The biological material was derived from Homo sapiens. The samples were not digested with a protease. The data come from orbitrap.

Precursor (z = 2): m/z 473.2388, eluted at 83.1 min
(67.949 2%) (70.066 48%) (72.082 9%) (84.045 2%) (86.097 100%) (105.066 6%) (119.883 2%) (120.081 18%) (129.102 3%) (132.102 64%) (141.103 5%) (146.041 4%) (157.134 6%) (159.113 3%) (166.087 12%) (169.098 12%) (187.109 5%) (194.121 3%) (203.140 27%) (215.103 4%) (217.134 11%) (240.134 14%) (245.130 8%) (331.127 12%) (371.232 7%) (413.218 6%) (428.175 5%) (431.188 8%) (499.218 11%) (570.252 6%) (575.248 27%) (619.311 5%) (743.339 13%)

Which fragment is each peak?
y1 (132.102) | y2 (203.140) | y4 (371.232) | b3 (331.127) | b4 (428.175) | b5 (575.248) | b7 (743.339) | internal PA-CO (141.103) | internal PA (169.098) | internal PF-CO (217.134) | internal PAA (240.134) | internal PF (245.130) | internal PFPA (413.218) | immonium P (70.066) | immonium Q-NH3 (84.045) | immonium L/I (86.097) | immonium F (120.081)

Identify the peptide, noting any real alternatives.
SQDPFPAAI
Match probability: 95%

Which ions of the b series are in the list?
b3, b4, b5 and b7.

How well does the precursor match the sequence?
The calculated m/z comes out at 473.2374, for an error of +2.9 ppm.

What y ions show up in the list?
y1, y2 and y4.

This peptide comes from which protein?
Lymphokine-activated killer T-cell-originated protein kinase (PBK, Q96KB5), residues 134 to 142.